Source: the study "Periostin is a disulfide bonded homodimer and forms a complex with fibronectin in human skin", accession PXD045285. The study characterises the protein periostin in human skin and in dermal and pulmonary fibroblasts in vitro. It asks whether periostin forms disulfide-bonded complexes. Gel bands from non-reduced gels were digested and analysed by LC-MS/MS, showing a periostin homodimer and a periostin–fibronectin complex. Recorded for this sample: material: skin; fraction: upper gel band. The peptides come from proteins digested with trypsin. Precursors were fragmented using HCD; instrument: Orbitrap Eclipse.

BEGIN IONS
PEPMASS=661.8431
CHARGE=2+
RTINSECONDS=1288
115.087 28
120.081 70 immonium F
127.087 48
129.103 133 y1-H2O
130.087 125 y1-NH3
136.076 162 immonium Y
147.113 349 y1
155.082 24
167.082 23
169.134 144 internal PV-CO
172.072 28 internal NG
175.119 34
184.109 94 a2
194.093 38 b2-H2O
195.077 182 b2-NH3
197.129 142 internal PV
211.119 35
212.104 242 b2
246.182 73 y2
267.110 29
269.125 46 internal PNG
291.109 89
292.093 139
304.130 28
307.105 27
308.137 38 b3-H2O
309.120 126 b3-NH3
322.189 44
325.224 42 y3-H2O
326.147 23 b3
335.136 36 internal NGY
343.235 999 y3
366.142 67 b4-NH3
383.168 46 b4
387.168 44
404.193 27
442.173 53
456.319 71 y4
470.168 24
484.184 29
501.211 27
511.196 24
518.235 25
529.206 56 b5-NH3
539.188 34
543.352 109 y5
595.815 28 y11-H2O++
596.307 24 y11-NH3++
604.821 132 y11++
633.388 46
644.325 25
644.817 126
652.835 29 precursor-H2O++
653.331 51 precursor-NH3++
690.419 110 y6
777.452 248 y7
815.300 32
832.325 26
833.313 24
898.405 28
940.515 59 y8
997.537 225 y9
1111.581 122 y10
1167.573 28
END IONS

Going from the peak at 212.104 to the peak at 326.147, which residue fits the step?
The match is asparagine (N): gap 114.043, residue mass 114.043.

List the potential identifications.
1) NPNGYSFSIPVK, very strong, 99%

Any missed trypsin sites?
Missed sites: 0.

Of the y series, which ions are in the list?
y1, y2, y3, y4, y5, y6, y7, y8, y9, y10 and y11.